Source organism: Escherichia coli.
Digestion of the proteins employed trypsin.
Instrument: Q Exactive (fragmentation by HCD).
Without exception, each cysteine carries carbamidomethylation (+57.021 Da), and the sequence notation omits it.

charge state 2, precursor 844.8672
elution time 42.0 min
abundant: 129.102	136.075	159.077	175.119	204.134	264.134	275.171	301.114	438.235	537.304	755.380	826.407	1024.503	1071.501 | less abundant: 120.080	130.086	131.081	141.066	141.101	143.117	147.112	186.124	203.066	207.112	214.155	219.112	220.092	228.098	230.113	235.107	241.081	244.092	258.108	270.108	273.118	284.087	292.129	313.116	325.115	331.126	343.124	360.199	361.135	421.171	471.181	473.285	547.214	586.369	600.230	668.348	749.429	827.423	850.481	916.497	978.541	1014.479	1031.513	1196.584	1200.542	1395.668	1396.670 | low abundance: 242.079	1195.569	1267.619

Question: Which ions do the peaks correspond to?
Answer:
mz,ion
438.24,y_4+
204.13,y_2+
275.17,y_3+
1071.50,y_11+
136.08,imm Y
826.41,y_8+
755.38,y_7+
129.10,y_1-H2O+
537.30,y_5+
159.08,b_2+
147.11,y_1+
1200.54,y_12+
203.07,int SD
244.09,int DQ
230.11,int QE-CO
1014.48,y_10+
131.08,a_2+
258.11,int QE
186.12,y_2-H2O+
141.07,b_2-H2O+
668.35,y_6+
361.14,b_4+
207.11,int YA-CO
130.09,y_1-NH3+
343.12,b_4-H2O+
228.10,b_3-H2O+
471.18,b_5-H2O+
292.13,int YAG
600.23,b_6-H2O+
235.11,int YA
331.13,int SDQ
313.12,int SDQ-H2O

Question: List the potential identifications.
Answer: GTSDQEGGMASMVYAGK 0.99